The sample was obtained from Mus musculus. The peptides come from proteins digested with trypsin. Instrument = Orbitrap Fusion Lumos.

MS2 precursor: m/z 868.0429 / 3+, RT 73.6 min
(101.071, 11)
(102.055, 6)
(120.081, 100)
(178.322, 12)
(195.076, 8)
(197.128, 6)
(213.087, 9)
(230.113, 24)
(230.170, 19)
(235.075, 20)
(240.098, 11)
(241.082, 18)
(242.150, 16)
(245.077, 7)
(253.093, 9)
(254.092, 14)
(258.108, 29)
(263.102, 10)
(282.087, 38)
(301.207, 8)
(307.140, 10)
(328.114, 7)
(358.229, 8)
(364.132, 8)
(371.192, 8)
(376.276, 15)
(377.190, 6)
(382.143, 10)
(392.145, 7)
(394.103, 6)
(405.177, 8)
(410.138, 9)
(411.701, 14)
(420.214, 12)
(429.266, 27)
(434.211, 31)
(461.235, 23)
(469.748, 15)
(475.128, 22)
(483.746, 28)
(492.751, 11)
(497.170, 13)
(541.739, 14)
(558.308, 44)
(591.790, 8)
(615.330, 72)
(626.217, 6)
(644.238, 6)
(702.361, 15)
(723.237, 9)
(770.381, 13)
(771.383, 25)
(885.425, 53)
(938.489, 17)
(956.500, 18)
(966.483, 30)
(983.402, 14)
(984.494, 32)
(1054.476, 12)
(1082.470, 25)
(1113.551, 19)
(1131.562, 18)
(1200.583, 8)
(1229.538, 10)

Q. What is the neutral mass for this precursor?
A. Applying (m/z − 1.00728) × 3 yields 2601.107 Da.

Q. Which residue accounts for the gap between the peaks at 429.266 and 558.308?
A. Subtraction gives 129.042, which matches the residue mass of glutamate (E) (129.043).

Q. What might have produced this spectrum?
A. [TMT6plex]-AGAEGSS[Phospho]NVFSMFDQTQIQEF, 95%

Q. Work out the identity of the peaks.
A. 101.071: Imm-Q, 102.055: Imm-E, 120.081: Imm-F, 230.113: QT internal, 230.170: whole tag, 240.098: QE-18 internal, 242.150: QI internal, 258.108: QE internal, 263.102: FD internal, 301.207: b1, 358.229: b2, 371.192: IQE internal, 405.177: y3-18, 429.266: b3, 558.308: b4, 615.330: b5, 702.361: b6, 771.383: b7-98, 885.425: b8-98, 983.402: b8, 984.494: b9-98, 1054.476: a9, 1082.470: b9, 1131.562: b10-98, 1229.538: b10

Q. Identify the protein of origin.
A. Myosin regulatory light chain 11 (Myl11, P97457), residues 10 to 30.

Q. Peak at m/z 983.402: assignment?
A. Assignment for m/z 983.402: b8, i.e. the first 8 residues (AGAEGSSN), charge 1+.

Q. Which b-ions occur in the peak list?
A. b1, b2, b3, b4, b5, b6, b8, b9 and b10.

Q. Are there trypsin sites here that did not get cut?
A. None were missed.